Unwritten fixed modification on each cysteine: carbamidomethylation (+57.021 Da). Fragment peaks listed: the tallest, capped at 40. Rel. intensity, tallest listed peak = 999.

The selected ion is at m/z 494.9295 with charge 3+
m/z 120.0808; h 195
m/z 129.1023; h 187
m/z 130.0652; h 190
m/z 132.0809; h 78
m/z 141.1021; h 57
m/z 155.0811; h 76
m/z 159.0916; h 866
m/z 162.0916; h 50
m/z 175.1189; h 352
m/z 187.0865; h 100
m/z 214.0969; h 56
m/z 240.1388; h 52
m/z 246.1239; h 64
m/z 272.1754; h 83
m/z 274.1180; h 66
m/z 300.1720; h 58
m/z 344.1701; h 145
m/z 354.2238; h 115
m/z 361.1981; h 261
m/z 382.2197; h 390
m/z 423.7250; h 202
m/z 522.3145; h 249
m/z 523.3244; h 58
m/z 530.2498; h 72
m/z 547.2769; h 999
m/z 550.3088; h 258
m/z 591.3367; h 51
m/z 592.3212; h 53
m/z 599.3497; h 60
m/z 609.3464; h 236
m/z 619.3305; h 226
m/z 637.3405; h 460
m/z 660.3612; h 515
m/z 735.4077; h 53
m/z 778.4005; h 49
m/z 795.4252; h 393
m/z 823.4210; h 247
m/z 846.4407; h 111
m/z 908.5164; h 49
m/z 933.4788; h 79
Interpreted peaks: 155.08 is internal-PG, 159.09 is immonium W, 175.12 is y1, 240.14 is b5^2, 246.12 is internal-SW-CO, 272.18 is internal-WI-CO, 274.12 is internal-SW, 300.17 is internal-WI, 344.17 is y2-NH3, 354.22 is a4, 361.20 is y2, 382.22 is b4, 423.73 is y5^2, 522.31 is a6, 530.25 is y3-NH3, 547.28 is y3, 550.31 is b6, 609.35 is a7, 619.33 is b7-H2O, 637.34 is b7, 660.36 is y4, 795.43 is a8, 823.42 is b8, 846.44 is y5, 933.48 is y6
Assignment: RPGAPASWIWWR (confident)
PTMs: none; Molecular formula: C72H99N21O14; Mass error: -0.9 ppm; Explained intensity: 84%; Bond coverage: 8 of 11

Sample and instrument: Recorded for this sample: run type: standard. Fragmented by HCD. No biological sample was used; the peptides were synthesised.